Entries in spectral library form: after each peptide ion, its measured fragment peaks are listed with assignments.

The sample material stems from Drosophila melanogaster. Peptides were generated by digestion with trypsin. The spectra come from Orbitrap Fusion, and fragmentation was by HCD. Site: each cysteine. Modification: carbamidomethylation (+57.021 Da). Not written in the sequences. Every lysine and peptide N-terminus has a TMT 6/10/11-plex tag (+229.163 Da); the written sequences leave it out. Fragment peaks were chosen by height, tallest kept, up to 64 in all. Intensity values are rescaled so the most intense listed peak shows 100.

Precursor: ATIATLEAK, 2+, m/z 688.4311
173.15	5	?
175.16	2	?
176.16	6	?
186.15	5	?
187.14	5	internal TI-28
188.16	8	?
215.14	5	internal TI
229.17	2	?
230.17	100	whole tag
268.16	4	internal TIA-18
273.21	25	a1
286.18	4	internal TIA
289.19	2	?
301.21	40	b1
358.23	9	?
369.21	2	?
374.26	13	a2
376.27	31	y1
384.24	5	b2-18
387.22	2	internal TIAT
402.25	64	b2
443.32	3	?
447.31	44	y2
460.22	6	?
471.31	5	?
487.34	19	a3
497.33	6	b3-18
515.34	42	b3
558.34	4	y3-18
558.38	5	a4
561.27	5	?
576.35	29	y3
586.38	46	b4
589.27	12	?
643.40	6	?
659.43	6	?
660.34	3	?
666.42	9	?
669.41	13	b5-18
679.43	11	prec-18(2+)
756.48	3	?
772.51	4	a6
782.50	12	b6-18
790.49	32	y5
800.51	22	b6
843.51	3	y6-18
861.52	44	y6
901.56	4	a7
911.54	2	b7-18
929.55	37	b7
974.61	19	y7
1000.59	13	b8
1018.60	5	?
1057.64	3	y8-18
1075.65	21	y8
1146.69	13	?
1177.71	2	?
1199.72	5	?
1200.71	5	?
1202.72	2	?
1203.72	5	?
1217.73	37	?
1220.74	21	?
1221.74	31	?
Probability: 99%